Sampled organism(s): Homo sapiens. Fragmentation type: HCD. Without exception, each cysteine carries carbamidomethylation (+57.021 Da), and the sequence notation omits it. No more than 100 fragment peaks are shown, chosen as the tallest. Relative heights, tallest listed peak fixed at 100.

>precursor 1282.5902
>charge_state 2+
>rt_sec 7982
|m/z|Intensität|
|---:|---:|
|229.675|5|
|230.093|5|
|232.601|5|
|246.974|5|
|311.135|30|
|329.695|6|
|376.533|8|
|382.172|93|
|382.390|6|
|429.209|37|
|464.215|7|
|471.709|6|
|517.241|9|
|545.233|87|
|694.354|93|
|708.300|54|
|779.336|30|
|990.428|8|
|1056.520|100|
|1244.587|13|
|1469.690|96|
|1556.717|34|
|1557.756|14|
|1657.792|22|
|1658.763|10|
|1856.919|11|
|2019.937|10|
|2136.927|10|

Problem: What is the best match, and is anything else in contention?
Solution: (pyro)-QQAAYYAQTSPQGMPQHPPAPQGQ
Confidence: high, 99%

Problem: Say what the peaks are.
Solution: b3 (311.135), b4 (382.172), y4 (429.209), YAQT internal (464.215), a5 (517.241), b5 (545.233), y7 (694.354), b6 (708.300), b7 (779.336), b9-H2O (990.428), y10 (1056.520), y12 (1244.587), y14 (1469.690), y15 (1556.717), y16 (1657.792), y19 (2019.937)

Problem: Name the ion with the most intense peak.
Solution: The peak at m/z 1056.520 belongs to y10, i.e. the last 10 residues (PQHPPAPQGQ), charge 1+.

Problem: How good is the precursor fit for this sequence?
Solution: Expected m/z 1282.5848; deviation +4.2 ppm.